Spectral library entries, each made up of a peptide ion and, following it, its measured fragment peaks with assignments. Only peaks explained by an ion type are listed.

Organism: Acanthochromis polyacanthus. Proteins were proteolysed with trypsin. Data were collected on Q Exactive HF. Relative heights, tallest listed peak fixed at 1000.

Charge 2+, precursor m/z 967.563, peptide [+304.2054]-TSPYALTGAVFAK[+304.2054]
> Mz:305.2104 | i:547 | label:intact tag
> Mz:406.2581 | i:508 | label:b1
> Mz:451.3153 | i:1000 | label:y1
> Mz:465.2947 | i:168 | label:a2
> Mz:475.2798 | i:373 | label:b2-H2O
> Mz:493.2902 | i:779 | label:b2
> Mz:522.3540 | i:334 | label:y2
> Mz:669.4223 | i:496 | label:y3
> Mz:753.4036 | i:292 | label:b4
> Mz:768.4919 | i:208 | label:y4
> Mz:824.4415 | i:496 | label:b5
> Mz:896.5468 | i:254 | label:y6
> Mz:937.5260 | i:356 | label:b6
> Mz:997.5963 | i:195 | label:y7
> Mz:1166.6262 | i:296 | label:b9
> Mz:1265.6987 | i:238 | label:b10
> Mz:1441.8381 | i:264 | label:y11
ID confidence: 0.99

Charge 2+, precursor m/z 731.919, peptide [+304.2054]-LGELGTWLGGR
> Mz:112.0870 | i:120 | label:imm R-NH3
> Mz:158.0924 | i:175 | label:y1-NH3
> Mz:159.0918 | i:335 | label:imm W
> Mz:175.1186 | i:371 | label:y1
> Mz:272.1349 | i:134 | label:y3-NH3
> Mz:289.1618 | i:236 | label:y3
> Mz:390.3006 | i:192 | label:a1
> Mz:402.2444 | i:135 | label:y4
> Mz:418.2936 | i:765 | label:b1
> Mz:475.3146 | i:130 | label:b2
> Mz:588.3232 | i:120 | label:y5
> Mz:604.3563 | i:248 | label:b3
> Mz:746.3882 | i:252 | label:y7
> Mz:859.4742 | i:307 | label:y8
> Mz:875.5124 | i:116 | label:b6
> Mz:1045.5405 | i:1000 | label:y10
ID confidence: 0.99

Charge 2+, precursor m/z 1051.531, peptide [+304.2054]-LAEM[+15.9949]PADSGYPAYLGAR
> Mz:136.0759 | i:77 | label:imm Y
> Mz:175.1189 | i:212 | label:y1
> Mz:303.1766 | i:88 | label:y3
> Mz:305.2101 | i:259 | label:intact tag
> Mz:332.1612 | i:54 | label:YPA internal
> Mz:390.2984 | i:179 | label:a1
> Mz:416.2605 | i:77 | label:y4
> Mz:418.2943 | i:1000 | label:b1
> Mz:461.3362 | i:59 | label:a2
> Mz:489.3316 | i:442 | label:b2
> Mz:590.3829 | i:103 | label:a3
> Mz:618.3743 | i:540 | label:b3
> Mz:701.4111 | i:249 | label:b4-CH4SO
> Mz:730.3875 | i:50 | label:y7-NH3
> Mz:747.4150 | i:255 | label:y7
> Mz:765.4109 | i:138 | label:b4
> Mz:967.4998 | i:77 | label:y9
> Mz:984.5273 | i:117 | label:b7-CH4SO
> Mz:1019.5296 | i:186 | label:p-CH4SO^2
> Mz:1054.5314 | i:494 | label:y10
> Mz:1169.5533 | i:72 | label:y11
> Mz:1337.6481 | i:423 | label:y13
> Mz:1420.6835 | i:186 | label:y14-CH4SO
> Mz:1549.7308 | i:93 | label:y15-CH4SO
> Mz:1620.7639 | i:212 | label:y16-CH4SO
ID confidence: 0.99

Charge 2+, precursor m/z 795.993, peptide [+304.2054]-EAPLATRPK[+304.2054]
> Mz:305.2096 | i:308 | label:intact tag
> Mz:434.2522 | i:1000 | label:b1
> Mz:451.3159 | i:238 | label:y1
> Mz:477.2945 | i:112 | label:a2
> Mz:505.2888 | i:519 | label:b2
> Mz:548.3687 | i:175 | label:y2
> Mz:1086.6886 | i:609 | label:y7
> Mz:1157.7258 | i:427 | label:y8
ID confidence: 0.99